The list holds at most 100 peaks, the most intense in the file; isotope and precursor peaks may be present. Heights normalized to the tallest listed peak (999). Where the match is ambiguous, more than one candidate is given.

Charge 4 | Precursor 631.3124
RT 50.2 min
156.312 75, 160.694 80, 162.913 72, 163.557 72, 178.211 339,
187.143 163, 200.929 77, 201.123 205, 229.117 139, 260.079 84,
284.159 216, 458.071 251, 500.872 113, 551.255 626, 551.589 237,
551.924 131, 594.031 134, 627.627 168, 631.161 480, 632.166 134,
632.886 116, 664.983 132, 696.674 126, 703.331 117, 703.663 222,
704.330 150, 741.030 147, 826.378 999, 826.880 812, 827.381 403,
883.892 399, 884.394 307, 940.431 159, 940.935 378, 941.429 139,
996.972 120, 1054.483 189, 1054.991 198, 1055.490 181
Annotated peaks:
201.123,b2
229.117,ID internal
284.159,b3-H2O
551.255,y13+++
551.589,y13+++ isotope
551.924,y13+++ 2nd isotope
664.983,y16+++
703.331,y17+++
703.663,y17+++ isotope
741.030,y18+++
826.378,y13++
826.880,y13++ isotope
827.381,y13++ 2nd isotope
883.892,y14++
884.394,y14++ isotope
940.431,y15++
996.972,y16++
1054.483,y17++
1054.991,y17++ isotope
1055.490,y17++ 2nd isotope
Candidate sequences:
  LSTIDLLDPQEHDRLDEWGNR - probable
Mods: none; Chemical formula: C108H168N32O38; Monoisotopic mass: 2521.2197 Da; Mass error: +0.3 ppm; Residues the ladder does not order: L1-S2, P9-R21

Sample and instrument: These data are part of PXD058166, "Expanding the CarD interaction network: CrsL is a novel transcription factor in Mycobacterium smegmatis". Taxon: Mycolicibacterium smegmatis. The proteins were cleaved with trypsin. Fragment spectra were generated by HCD and measured on Orbitrap Fusion Lumos.